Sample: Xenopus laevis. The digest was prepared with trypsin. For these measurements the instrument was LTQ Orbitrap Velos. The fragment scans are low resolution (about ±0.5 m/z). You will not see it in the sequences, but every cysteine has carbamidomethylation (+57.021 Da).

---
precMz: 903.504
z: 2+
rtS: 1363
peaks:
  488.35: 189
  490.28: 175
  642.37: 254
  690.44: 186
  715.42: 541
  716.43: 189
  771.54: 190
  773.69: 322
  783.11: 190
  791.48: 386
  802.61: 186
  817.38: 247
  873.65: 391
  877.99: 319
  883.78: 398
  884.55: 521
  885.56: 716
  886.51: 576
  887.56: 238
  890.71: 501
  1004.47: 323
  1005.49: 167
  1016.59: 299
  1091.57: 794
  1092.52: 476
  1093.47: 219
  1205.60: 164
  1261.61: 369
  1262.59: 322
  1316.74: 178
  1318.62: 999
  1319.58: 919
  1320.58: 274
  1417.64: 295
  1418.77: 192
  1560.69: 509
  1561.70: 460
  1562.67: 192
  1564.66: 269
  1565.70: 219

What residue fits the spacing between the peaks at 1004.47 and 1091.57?
The gap equals 87.10 and corresponds to serine (S), which has a residue mass of 87.03.

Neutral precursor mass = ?
1804.993 Da = 2 × (m/z − 1.00728).

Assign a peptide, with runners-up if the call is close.
KIFVGGLSVNTTVEDVK
Certainty: 0.99

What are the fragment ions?
b4: 488.35
y4: 490.28
y6: 690.44
b7: 715.42
b7 iso1: 716.43
y15 2+: 783.11
y7: 791.48
b8: 802.61
y9: 1004.47
y9 iso1: 1005.49
y10: 1091.57
y10 iso1: 1092.52
y12: 1261.61
y12 iso1: 1262.59
b13: 1316.74
y13: 1318.62
y13 iso1: 1319.58
y14: 1417.64
y14 iso1: 1418.77
b15: 1560.69
b15 iso1: 1561.70
y15: 1564.66
y15 iso1: 1565.70